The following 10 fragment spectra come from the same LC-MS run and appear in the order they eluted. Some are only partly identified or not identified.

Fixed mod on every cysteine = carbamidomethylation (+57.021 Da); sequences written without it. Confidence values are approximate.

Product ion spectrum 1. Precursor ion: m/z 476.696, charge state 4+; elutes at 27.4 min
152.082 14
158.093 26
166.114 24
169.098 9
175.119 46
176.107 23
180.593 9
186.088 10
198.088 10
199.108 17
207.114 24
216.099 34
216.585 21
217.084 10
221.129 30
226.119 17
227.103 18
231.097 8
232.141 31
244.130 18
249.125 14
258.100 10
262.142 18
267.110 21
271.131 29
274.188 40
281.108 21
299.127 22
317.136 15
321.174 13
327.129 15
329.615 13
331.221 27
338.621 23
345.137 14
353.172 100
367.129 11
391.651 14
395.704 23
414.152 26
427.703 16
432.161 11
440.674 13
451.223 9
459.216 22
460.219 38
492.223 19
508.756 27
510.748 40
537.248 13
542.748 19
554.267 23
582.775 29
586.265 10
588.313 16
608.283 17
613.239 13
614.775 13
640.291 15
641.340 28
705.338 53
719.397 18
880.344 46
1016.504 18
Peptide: (+42.01)-HHDEDGSTENFM(+15.99)DRR
Certainty: 85%
Could also be: something else (confidence 15%)
Identified fragments: 152.08 is a1, 158.09 is y1-NH3, 166.11 is y2²⁺, 175.12 is y1, 216.59 is b3²⁺, 281.11 is b4²⁺, 299.13 is b2-H2O, 317.14 is b2, 329.62 is b5-H2O²⁺, 331.22 is y2, 338.62 is b5²⁺, 367.13 is b6²⁺, 395.70 is y6-CH4SO²⁺, 414.15 is b3-H2O, 427.70 is y6²⁺, 432.16 is b3, 492.22 is y7²⁺, 510.75 is y8-CH4SO²⁺, 542.75 is y8²⁺, 554.27 is y9-CH4SO²⁺, 582.78 is y10-CH4SO²⁺, 586.27 is y9²⁺, 614.78 is y10²⁺

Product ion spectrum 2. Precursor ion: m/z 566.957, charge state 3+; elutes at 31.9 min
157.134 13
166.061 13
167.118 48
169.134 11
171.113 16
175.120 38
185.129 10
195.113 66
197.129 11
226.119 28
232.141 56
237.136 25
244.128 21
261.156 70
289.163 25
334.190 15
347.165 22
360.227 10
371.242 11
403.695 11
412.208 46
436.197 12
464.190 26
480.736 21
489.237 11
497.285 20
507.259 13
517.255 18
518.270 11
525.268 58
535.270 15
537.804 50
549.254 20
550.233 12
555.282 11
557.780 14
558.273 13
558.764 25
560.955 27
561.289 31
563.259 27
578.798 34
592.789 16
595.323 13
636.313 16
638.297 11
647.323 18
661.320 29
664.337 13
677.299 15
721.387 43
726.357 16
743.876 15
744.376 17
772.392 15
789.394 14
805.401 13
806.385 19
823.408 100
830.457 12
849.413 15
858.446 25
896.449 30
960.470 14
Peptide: (+42.01)-LGSKDPVHPNDHVNK
Certainty: 90%
Could also be: nothing close
Identified fragments: 169.13 is int PV-CO, 185.13 is a2, 195.11 is b2-H2O, 197.13 is int PV, 237.14 is int VH, 244.13 is y2-NH3, 261.16 is y2, 334.19 is int PVH, 360.23 is y3, 403.70 is y7-NH3²⁺, 412.21 is y7²⁺, 464.19 is int HPND, 480.74 is y8²⁺, 497.29 is y4, 525.27 is b5-H2O, 535.27 is b10-H2O²⁺, 560.96 is parent-H2O³⁺, 561.29 is parent-NH3³⁺, 563.26 is int PNDHV, 578.80 is y10²⁺, 592.79 is b11-H2O²⁺, 636.31 is y11²⁺, 661.32 is b12-H2O²⁺, 677.30 is int PNDHVN, 721.39 is b7-H2O, 726.36 is y6, 743.88 is y13²⁺, 744.38 is y13²⁺ M+1, 772.39 is y14²⁺, 805.40 is y7-H2O, 806.39 is y7-NH3, 823.41 is y7, 858.45 is b8-H2O, 960.47 is y8

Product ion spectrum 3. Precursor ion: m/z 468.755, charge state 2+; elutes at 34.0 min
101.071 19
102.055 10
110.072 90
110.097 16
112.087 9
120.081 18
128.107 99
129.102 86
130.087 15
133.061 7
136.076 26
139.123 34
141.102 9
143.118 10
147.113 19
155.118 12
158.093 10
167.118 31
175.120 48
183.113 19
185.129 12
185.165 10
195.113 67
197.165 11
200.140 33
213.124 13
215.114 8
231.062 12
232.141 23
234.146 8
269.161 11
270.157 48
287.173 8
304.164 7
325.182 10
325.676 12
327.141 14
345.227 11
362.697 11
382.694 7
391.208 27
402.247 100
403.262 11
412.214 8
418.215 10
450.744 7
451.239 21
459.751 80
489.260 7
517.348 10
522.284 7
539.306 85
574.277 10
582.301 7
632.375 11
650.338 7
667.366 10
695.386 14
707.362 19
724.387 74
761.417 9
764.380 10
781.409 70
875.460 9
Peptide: (+42.01)-LGGQHGIGR
Certainty: 90%
Could also be: nothing close
Protein match: Argininosuccinate synthase (A0A8R1WIF6)
Organism: Bombyx mori
Identified fragments: 101.07 is immonium Q, 110.07 is immonium H, 112.09 is immonium R-NH3, 128.11 is a1, 158.09 is y1-NH3, 175.12 is y1, 185.13 is a2, 195.11 is b2-H2O, 213.12 is b2, 215.11 is y2-NH3, 232.14 is y2, 270.16 is y5²⁺, 325.68 is y6-NH3²⁺, 345.23 is y3, 362.70 is y7²⁺, 382.69 is y8-NH3²⁺, 391.21 is y8²⁺, 402.25 is y4, 459.75 is parent-H2O²⁺, 522.28 is y5-NH3, 539.31 is y5, 574.28 is b6-H2O, 650.34 is y6-NH3, 667.37 is y6, 707.36 is y7-NH3, 724.39 is y7, 764.38 is y8-NH3, 781.41 is y8

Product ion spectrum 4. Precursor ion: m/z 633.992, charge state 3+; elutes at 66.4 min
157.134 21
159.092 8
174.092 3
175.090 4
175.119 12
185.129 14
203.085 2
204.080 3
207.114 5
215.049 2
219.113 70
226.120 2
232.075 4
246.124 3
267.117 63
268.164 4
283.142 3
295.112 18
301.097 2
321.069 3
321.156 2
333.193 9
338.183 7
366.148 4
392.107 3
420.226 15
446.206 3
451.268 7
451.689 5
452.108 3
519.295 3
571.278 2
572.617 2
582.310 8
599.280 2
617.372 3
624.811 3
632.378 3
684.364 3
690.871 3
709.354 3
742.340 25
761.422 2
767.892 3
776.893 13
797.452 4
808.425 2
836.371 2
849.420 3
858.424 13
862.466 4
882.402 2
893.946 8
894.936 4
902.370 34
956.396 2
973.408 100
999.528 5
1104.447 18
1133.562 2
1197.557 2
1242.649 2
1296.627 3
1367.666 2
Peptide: IAYGD(-18.01)GVDKHTELVSWK
Certainty: 35%
Could also be: IAYGDGVD(-18.01)KHTELVSWK (confidence 35%); something else (confidence 30%)
Identified fragments for the first candidate: 157.13 is a2, 159.09 is immonium W, 185.13 is b2, 333.19 is y2, 420.23 is y3, 519.30 is y4, 572.62 is y15³⁺, 632.38 is y5, 690.87 is y12-H2O²⁺, 761.42 is y6, 767.89 is y14-H2O²⁺, 776.89 is y14²⁺, 849.42 is y15-H2O²⁺, 858.42 is y15²⁺, 862.47 is y7, 893.95 is y16²⁺, 999.53 is y8, 1242.65 is y10

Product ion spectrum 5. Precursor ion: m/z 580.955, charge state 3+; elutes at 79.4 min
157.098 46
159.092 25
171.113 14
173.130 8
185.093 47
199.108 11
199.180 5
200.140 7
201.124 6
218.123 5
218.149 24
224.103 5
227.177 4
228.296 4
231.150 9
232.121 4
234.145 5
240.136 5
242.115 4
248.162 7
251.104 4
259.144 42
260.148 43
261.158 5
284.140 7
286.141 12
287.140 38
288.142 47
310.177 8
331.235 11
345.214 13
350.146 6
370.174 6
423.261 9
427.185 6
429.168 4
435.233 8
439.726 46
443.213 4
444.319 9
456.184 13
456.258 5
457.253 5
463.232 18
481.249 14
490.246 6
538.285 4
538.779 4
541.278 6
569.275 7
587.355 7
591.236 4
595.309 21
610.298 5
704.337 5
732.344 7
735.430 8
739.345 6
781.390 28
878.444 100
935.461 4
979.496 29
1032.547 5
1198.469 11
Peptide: (+26.02)-LGEHFENDDDVIIAK
Certainty: 25%
Could also be: something else (confidence 75%)
Identified fragments: 200.14 is y2-H2O, 201.12 is y2-NH3, 218.15 is y2, 232.12 is b4²⁺, 331.24 is y3, 370.17 is b6²⁺, 435.23 is a4, 444.32 is y4, 463.23 is b4, 610.30 is b5, 739.35 is b6, 1198.47 is b10

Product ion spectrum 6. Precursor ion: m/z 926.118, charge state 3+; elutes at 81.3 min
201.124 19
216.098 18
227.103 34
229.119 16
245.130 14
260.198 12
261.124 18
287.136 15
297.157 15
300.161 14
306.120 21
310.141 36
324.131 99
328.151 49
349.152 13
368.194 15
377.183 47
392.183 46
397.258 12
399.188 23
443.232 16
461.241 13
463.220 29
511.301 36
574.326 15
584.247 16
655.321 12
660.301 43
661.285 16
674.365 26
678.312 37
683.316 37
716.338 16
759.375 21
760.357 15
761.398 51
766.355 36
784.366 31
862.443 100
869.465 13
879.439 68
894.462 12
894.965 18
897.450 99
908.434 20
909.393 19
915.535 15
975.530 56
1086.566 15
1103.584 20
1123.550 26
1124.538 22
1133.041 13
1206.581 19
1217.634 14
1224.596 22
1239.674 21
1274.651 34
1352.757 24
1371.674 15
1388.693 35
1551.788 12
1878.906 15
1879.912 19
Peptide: DAHPYVTLPETYNGNQLTSYGGHIK picked at isotope +1
Certainty: 99%
Could also be: nothing close
Identified fragments: 201.12 is int VT, 227.10 is int PE, 260.20 is y2, 261.12 is int PY, 306.12 is b3-H2O, 310.14 is int PET-H2O, 324.13 is b3, 328.15 is int PET, 397.26 is y3, 461.24 is int PYVT, 511.30 is y5, 574.33 is int PYVTL, 584.25 is b5, 655.32 is a6, 674.37 is y6, 683.32 is b6, 761.40 is y7, 766.36 is b7-H2O, 784.37 is b7, 862.44 is y8, 879.44 is b8-H2O, 897.45 is b8, 975.53 is y9, 1086.57 is y10-NH3, 1103.58 is y10, 1123.55 is b10, 1133.04 is b20²⁺, 1206.58 is b11-H2O, 1217.63 is y11, 1224.60 is b11, 1274.65 is y12, 1371.67 is y13-NH3, 1388.69 is y13, 1878.91 is y17, 1879.91 is y17 M+1

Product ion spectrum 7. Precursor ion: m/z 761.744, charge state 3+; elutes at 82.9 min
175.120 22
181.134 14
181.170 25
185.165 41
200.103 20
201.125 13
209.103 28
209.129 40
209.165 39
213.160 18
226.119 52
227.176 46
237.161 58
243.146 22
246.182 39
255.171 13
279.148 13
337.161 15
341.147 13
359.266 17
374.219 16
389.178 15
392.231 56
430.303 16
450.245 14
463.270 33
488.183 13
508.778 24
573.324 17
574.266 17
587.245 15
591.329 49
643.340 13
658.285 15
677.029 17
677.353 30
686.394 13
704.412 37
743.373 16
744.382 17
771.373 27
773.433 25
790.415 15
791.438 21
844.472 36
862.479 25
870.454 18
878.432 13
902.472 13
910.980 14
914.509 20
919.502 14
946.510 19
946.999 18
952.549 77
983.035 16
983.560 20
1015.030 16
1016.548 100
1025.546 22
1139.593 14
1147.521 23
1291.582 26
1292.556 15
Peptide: (+42.01)-VLHAQISAYNKPNEM(+15.99)VALVK
Certainty: 85%
Could also be: something else (confidence 15%)
Identified fragments: 185.17 is int LV-CO, 200.10 is int AQ, 201.13 is int IS, 209.10 is int HA, 213.16 is int LV, 227.18 is a2, 237.16 is b2-H2O, 243.15 is int NK, 246.18 is y2, 255.17 is b2, 337.16 is int HAQ, 341.15 is int PNE, 359.27 is y3, 374.22 is b3-H2O, 392.23 is b3, 430.30 is y4, 450.25 is int LHAQ, 463.27 is b4, 488.18 is int PNEM(+15.99), 508.78 is y9²⁺, 573.32 is b5-H2O, 591.33 is b5, 658.29 is int PNEM(+15.99)VA, 677.03 is y18³⁺, 686.39 is b6-H2O, 704.41 is b6, 773.43 is b7-H2O, 790.42 is y14²⁺, 791.44 is b7, 844.47 is b8-H2O, 862.48 is b8, 902.47 is y8-NH3, 910.98 is y16²⁺, 914.51 is y17-CH4SO²⁺, 919.50 is y8, 946.51 is y17²⁺, 952.55 is y9-CH4SO, 983.04 is y18-CH4SO²⁺, 1015.03 is y18²⁺, 1016.55 is y9, 1025.55 is b9, 1139.59 is b10

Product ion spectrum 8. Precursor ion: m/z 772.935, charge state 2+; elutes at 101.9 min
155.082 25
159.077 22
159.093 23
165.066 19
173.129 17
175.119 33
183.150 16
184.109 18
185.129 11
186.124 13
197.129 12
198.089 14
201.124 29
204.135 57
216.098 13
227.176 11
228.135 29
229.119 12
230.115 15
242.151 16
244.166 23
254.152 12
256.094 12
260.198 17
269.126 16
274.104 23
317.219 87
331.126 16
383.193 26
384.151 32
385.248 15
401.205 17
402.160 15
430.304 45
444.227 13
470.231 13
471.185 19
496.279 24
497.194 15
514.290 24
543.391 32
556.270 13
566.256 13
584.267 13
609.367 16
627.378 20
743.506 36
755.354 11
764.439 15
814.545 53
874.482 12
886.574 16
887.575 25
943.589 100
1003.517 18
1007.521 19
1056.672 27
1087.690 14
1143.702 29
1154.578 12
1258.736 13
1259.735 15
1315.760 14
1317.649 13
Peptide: no reliable match

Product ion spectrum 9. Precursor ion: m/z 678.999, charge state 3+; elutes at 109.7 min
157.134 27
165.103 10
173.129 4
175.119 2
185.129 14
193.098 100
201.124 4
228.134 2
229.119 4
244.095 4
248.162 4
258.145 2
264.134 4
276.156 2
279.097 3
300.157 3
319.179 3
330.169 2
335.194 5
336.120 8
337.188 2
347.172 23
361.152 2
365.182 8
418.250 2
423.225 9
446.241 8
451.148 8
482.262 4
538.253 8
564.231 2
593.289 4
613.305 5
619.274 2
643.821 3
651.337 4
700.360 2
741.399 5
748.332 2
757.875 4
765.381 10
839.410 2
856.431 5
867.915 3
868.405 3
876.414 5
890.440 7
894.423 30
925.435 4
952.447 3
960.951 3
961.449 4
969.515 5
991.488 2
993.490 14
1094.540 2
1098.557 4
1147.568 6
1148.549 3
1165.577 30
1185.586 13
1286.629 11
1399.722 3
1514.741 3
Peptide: LADGYDLTSELDKMFSTK picked at isotope +1
Certainty: 99%
Could also be: nothing close
Protein match: Serpin-2 (692573, Q9NGS0)
Organism: Bombyx mori
Identified fragments: 157.13 is a2, 185.13 is b2, 244.10 is int ADG, 248.16 is y2, 300.16 is b3, 330.17 is int DLT, 335.19 is y3, 336.12 is int DGY, 451.15 is int DGYD, 482.26 is y4, 593.29 is y10²⁺, 613.31 is y5, 643.82 is y11²⁺, 700.36 is y12²⁺, 741.40 is y6, 757.88 is y13²⁺, 839.41 is y14²⁺, 856.43 is y7, 867.92 is y15²⁺, 925.44 is y16²⁺, 952.45 is y17-NH3²⁺, 960.95 is y17²⁺, 961.45 is y17²⁺ M+1, 969.52 is y8, 1098.56 is y9, 1185.59 is y10, 1286.63 is y11, 1399.72 is y12, 1514.74 is y13

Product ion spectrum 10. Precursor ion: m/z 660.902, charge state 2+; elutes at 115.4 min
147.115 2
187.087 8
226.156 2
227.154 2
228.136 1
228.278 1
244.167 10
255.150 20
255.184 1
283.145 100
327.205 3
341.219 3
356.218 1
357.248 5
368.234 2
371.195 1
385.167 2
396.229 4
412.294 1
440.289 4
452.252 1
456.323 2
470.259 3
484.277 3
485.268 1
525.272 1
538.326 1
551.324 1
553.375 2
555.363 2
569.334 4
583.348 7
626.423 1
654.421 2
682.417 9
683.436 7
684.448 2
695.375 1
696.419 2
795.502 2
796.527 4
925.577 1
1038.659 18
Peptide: not identified

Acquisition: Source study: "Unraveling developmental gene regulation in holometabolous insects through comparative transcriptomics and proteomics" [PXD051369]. The sample was prepared from Bombyx mori. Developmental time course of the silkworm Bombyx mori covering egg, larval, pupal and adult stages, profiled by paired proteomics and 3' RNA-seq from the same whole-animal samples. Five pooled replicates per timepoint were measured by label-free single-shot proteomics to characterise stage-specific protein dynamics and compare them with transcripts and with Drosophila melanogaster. Conditions of this sample: material: whole animal; time: pupa, day 3 post-pupation; stage: pupa. Cleavage enzyme: trypsin. Fragmentation: HCD; instrument: Orbitrap Exploris 480.